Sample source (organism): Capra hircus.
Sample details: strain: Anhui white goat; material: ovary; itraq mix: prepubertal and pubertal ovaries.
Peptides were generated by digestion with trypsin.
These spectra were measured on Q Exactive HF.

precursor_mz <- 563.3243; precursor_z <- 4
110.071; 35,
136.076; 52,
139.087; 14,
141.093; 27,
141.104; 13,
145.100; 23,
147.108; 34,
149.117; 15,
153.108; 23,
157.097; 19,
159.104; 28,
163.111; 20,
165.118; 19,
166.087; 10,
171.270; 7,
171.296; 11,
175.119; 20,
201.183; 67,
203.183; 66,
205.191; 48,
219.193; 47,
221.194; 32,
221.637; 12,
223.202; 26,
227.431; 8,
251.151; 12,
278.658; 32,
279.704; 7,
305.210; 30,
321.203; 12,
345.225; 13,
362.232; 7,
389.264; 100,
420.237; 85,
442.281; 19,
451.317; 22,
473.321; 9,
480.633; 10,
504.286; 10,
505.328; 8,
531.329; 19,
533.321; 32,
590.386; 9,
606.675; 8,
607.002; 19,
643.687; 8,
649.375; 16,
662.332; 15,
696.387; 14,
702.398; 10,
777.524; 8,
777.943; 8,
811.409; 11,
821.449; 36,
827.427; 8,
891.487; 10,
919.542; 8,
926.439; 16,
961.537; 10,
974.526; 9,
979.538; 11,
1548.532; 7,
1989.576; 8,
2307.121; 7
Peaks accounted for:
451.317,y1 +K(+304.21)
777.524,y4 +GLR
389.264,y4 2+
442.281,y6 3+ +K(+304.21)D
480.633,y7 3+ +D
777.943,y8 2+ +D
420.237,b1 +(+304.21)-D
533.321,b2 +L
696.387,b3 +Y
811.409,b4 +D
926.439,b5 +D
590.386,y2-NH3
891.487,b10-H2O 2+
505.328,a2
136.076,imm. Y
305.210,cleaved tag
Peptide candidates:
1) (+304.21)-DLYDDK(+304.21)DGLRK(+304.21), 99%
Mods: an iTRAQ 8-plex tag on the N-terminus, an iTRAQ 8-plex tag on K6 and an iTRAQ 8-plex tag on K11
Molecular formula: C78[13C]21H164N25[15N]3O30
Calculated monoisotopic mass: 2249.2784 Da
Mass error: -4.6 ppm
Matched intensity: 32%
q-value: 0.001
Residues whose order the peaks leave open: K6-D7, G8-R10